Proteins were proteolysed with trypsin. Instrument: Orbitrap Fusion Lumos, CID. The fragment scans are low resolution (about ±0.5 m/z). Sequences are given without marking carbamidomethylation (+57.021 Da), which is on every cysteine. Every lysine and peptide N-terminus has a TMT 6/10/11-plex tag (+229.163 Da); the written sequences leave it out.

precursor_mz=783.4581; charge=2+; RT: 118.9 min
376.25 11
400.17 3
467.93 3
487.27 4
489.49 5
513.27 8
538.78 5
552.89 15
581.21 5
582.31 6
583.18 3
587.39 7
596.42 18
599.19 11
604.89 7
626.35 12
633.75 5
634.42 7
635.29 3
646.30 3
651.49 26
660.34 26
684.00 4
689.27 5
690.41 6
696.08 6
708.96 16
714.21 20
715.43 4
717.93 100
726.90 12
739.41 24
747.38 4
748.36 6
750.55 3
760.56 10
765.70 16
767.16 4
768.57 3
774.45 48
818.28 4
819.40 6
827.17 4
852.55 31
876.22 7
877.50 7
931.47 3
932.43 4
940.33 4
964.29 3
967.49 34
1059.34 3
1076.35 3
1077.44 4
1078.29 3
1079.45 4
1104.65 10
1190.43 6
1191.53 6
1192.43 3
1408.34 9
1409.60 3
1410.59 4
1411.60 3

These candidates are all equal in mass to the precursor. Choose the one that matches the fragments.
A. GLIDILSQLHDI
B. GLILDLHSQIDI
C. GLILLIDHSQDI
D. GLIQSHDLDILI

Answer: C

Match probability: 99%
Fragment matches:
400.17  b2+
513.27  b3+
552.89  b8++
581.21  y5-H2O+
596.42  b9++
599.19  y5+
626.35  b4+
651.49  b10-H2O++
660.34  b10++
708.96  b11-H2O++
714.21  y6+
717.93  b11++
739.41  b5+
774.45  parent-H2O++
852.55  b6+
940.33  y8+
967.49  b7+
1104.65  b8+